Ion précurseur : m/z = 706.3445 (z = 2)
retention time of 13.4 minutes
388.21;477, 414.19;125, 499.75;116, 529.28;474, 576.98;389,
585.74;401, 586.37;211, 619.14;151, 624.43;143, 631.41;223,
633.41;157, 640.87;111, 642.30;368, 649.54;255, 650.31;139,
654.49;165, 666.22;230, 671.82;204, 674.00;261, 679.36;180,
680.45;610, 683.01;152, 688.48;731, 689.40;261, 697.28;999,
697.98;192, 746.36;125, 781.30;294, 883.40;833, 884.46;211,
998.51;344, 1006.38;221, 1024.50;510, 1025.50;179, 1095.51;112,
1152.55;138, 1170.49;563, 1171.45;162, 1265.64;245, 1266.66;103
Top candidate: LKGDN(deam)HDQDAGIK (0.99)
Theoretical neutral mass: 1410.6739 Da
Precursor error: +0.4 ppm
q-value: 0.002
Order not fixed by the main ion series: L1-K2, G3-D4, Q8-D9
Peak annotations:
m/z 388.21: y4
m/z 631.41: y6
m/z 746.36: y7
m/z 883.40: y8
m/z 998.51: y9
m/z 499.75: y9^2
m/z 1170.49: y11
m/z 585.74: y11^2
m/z 414.19: b4
m/z 529.28: b5
m/z 666.22: b6
m/z 781.30: b7
m/z 1024.50: b9
m/z 1095.51: b10
m/z 1152.55: b11
m/z 1265.64: b12
m/z 633.41: b12^2
m/z 640.87: y12-H2O^2
m/z 1006.38: b9-H2O
m/z 576.98: b11^2 or y11-H2O^2
m/z 697.28: p-H2O^2
m/z 884.46: y8 13C
m/z 1025.50: b9 13C
m/z 1171.45: y11 13C
m/z 1266.66: b12 13C

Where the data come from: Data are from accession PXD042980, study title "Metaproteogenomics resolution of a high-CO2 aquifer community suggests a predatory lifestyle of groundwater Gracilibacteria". Sample conditions: organism: groundwater microbial community; material: filtered groundwater biomass; setting: high-CO2 cold-water geyser groundwater; extract: SDS protein extract, in-gel tryptic digest. Protein cleavage by trypsin. Peptides were fragmented with CID and the spectra were recorded on LTQ Orbitrap Elite. Low-resolution MS/MS; allow 0.5 m/z on fragment masses.